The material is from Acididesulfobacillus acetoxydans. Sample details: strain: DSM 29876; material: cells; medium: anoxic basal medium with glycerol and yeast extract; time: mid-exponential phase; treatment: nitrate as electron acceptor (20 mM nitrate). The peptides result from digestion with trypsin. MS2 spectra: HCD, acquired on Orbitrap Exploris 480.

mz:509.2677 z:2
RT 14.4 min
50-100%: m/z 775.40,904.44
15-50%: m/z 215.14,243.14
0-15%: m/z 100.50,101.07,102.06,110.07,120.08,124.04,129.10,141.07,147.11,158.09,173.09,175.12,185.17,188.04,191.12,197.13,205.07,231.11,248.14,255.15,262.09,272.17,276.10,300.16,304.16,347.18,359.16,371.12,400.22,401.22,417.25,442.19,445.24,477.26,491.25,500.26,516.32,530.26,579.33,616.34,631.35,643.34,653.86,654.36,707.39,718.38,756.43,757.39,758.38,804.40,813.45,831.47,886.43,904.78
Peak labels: y1 at 175.12, y2 at 304.16, y3 at 417.25, y4 at 516.32, y5 at 631.35, y6 at 718.38, y7 at 775.40, y8 at 904.44, b2 at 243.14, b3 at 300.16, y1-NH3 at 158.09, y3-NH3 at 400.22, y7-H2O at 757.39, y7-NH3 at 758.38, y8-H2O at 886.43, a2 at 215.14, precursor-H2O^2 at 500.26, int. GSDV at 359.16, immonium E at 102.06
Best match: IEGSDVLER [confident, 99%]
Molecular formula: C42H72N12O17
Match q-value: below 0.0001
Protein's organism: Acididesulfobacillus acetoxydans
Likely co-fragmented peptide: GM[Oxidation]GILEEPR, 2+, precursor 509.26. Ions: b2 at 205.07, b3 at 262.09, y2 at 272.17, y3 at 401.22, y4 at 530.26, y5 at 643.34, y6 at 756.43, y7 at 813.45